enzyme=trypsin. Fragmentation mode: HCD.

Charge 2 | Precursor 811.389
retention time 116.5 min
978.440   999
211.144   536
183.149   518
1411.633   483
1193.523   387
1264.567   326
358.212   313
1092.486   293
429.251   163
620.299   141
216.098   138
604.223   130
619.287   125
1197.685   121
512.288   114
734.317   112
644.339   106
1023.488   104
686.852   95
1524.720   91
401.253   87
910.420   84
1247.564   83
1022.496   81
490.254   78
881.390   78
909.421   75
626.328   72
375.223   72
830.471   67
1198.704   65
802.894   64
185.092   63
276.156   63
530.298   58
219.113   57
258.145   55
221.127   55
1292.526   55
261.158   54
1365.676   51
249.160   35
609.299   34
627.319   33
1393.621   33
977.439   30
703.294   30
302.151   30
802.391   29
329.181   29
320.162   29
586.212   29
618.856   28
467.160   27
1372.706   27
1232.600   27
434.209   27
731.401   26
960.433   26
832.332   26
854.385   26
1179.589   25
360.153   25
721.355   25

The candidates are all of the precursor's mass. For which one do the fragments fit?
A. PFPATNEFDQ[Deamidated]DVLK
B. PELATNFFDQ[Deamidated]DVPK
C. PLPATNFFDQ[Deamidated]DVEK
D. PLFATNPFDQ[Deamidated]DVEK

Answer: D
Matches (b and y ions) = 1 for A, 1 for B, 10 for C and 18 for D.

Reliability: near certain, 99%
Marked peaks: y8 (978.440), b2 (211.144), a2 (183.149), y12 (1411.633), y10 (1193.523), y11 (1264.567), b3 (358.212), y9 (1092.486), b4 (429.251), int TN (216.098), int PFDQ[Deamidated]D (604.223), y5 (619.287), b5-18 (512.288), y6 (734.317), b6 (644.339), y13 (1524.720), a4 (401.253), b11 (1247.564), y4 (490.254), y7 (881.390), b6-18 (626.328), y3 (375.223), y2 (276.156), b5 (530.298), int FA (219.113), y2-18 (258.145), int LF (261.158), b6-17 (627.319), y12-18 (1393.621), int PFDQ[Deamidated]DV (703.294), int FAT-18 (302.151), precursor-18^2+ (802.391), int FAT (320.162), y8-18 (960.433), int PFD (360.153)